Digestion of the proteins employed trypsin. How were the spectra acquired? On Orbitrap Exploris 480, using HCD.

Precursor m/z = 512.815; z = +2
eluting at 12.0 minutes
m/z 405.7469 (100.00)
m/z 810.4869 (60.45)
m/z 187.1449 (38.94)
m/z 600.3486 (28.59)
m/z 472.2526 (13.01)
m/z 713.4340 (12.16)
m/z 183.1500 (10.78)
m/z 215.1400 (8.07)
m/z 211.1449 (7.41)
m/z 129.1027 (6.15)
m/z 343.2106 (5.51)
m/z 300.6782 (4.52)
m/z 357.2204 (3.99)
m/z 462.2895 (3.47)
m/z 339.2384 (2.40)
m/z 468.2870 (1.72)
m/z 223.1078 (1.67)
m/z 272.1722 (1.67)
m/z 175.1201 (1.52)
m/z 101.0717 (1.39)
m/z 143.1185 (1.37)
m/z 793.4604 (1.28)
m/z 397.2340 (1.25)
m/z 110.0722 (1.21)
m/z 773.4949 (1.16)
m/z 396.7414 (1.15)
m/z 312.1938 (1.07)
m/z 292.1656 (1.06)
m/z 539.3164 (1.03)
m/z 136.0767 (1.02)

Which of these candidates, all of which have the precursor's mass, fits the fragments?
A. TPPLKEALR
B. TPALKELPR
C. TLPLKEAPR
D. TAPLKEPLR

C
The counts of b and y ions that match are 2 for A, 3 for B, 13 for C and 2 for D.

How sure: 99%
Fragment ions: y1 +R (175.12) | y2 +P (272.17) | y3 +A (343.21) | y4 +E (472.25) | y5 +K (600.35) | y5^2 (300.68) | y6 +L (713.43) | y6^2 (357.22) | y7 +P (810.49) | y7^2 (405.75) | y8^2 +L (462.29) | b2 +TL (215.14) | b3 +P (312.19) | y5-NH3^2 (292.17) | y7-NH3 (793.46) | y7-H2O^2 (396.74) | y7-NH3^2 (397.23) | a2 (187.14) | internal LP-CO (183.15) | internal LP (211.14) | internal PLK (339.24) | internal PLKE (468.29)